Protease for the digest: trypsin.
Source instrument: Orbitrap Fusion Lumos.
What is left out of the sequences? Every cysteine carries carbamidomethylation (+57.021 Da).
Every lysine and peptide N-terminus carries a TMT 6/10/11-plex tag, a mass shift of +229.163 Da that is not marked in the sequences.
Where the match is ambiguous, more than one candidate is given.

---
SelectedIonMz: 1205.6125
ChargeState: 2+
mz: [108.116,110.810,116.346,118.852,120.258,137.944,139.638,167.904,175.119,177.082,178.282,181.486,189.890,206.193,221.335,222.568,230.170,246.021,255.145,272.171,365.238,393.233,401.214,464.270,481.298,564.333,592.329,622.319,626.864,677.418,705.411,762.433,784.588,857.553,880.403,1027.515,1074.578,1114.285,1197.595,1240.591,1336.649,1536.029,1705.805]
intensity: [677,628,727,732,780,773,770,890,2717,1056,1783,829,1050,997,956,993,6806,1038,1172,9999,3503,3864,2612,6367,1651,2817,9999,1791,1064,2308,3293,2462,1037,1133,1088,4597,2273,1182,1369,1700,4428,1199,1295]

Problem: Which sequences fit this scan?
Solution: YAQLGPSQPPDLAQAQDEPR
Reliability: 99%

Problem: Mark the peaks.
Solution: y1 (175.12) | cleaved tag (230.17) | y2-NH3 (255.15) | y2 (272.17) | a1 (365.24) | b1 (393.23) | y3 (401.21) | b2 (464.27) | a3 (564.33) | b3 (592.33) | int PPDLAQ (622.32) | a4 (677.42) | b4 (705.41) | b5 (762.43) | y9 (1027.52) | b8 (1074.58) | y12 (1336.65) | y16 (1705.81)

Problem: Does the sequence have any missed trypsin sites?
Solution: No site was missed.

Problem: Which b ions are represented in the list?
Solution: b1, b2, b3, b4, b5 and b8.

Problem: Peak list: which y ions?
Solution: y1, y2, y3, y9, y12 and y16.

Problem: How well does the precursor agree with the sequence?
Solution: The calculated m/z is 1205.6136, so the error is -1.0 ppm.